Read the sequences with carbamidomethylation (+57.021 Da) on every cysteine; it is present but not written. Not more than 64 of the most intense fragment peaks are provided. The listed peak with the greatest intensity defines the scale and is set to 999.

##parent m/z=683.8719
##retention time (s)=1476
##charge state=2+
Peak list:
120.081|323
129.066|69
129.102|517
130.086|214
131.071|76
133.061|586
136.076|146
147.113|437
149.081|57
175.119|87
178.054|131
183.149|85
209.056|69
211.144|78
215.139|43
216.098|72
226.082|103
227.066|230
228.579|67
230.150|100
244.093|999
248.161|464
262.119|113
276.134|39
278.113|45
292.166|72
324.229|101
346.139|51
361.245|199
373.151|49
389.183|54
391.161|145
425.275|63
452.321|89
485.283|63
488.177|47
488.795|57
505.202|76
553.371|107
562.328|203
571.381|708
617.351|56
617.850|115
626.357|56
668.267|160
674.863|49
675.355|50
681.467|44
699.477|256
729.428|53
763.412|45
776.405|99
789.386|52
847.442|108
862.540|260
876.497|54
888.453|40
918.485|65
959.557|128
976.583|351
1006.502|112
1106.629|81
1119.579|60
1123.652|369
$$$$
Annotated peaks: 244.093 (b_2) | 571.381 (y_5) | 129.102 (y_1-H2O) | 248.161 (y_2) | 147.113 (y_1) | 1123.652 (y_9) | 976.583 (y_8) | 120.081 (immonium F) | 862.540 (y_7) | 699.477 (y_6) | 227.066 (b_2-NH3) | 130.086 (y_1-NH3) | 562.328 (y_9^2) | 361.245 (y_3) | 668.267 (b_5) | 136.076 (immonium Y) | 391.161 (b_3) | 959.557 (y_8-NH3) | 617.850 (y_10-NH3^2) | 262.119 (FN internal) | 1006.502 (b_8) | 553.371 (y_5-H2O) | 226.082 (b_2-H2O) | 324.229 (PIL internal) | 230.150 (y_2-H2O) | 452.321 (KPIL internal) | 183.149 (PI-CO internal) | 1106.629 (y_9-NH3) | 211.144 (PI internal) | 505.202 (b_4) | 216.098 (a_2) | 292.166 (YK internal) | 425.275 (PILT internal) | 1119.579 (b_9) | 488.795 (y_8^2) | 626.357 (y_10^2) | 617.351 (y_10-H2O^2) | 675.355 (p-NH3^2) | 373.151 (b_3-H2O) | 674.863 (p-H2O^2) | 488.177 (b_4-NH3) | 278.113 (NY internal) | 681.467 (y_6-H2O) | 215.139 (LT internal) | 276.134 (QF internal)
Suggested sequence: DQFNYKPILTK (99%)
Mods: none
Calculated mass: 1365.7293 Da
Mass error: -0.0 ppm
Share of listed intensity explained: 82%
Cleavages seen: 9 of 10
Source protein: Centrosomal protein of 44 kDa (CEP44, Q9C0F1)
Protein positions: 83-93
Measured neutral mass: 1365.729 Da

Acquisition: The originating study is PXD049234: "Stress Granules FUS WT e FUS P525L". Origin (species): Homo sapiens. Protein digestion was performed with trypsin. Spectra from Orbitrap Exploris 480, fragmentation method HCD.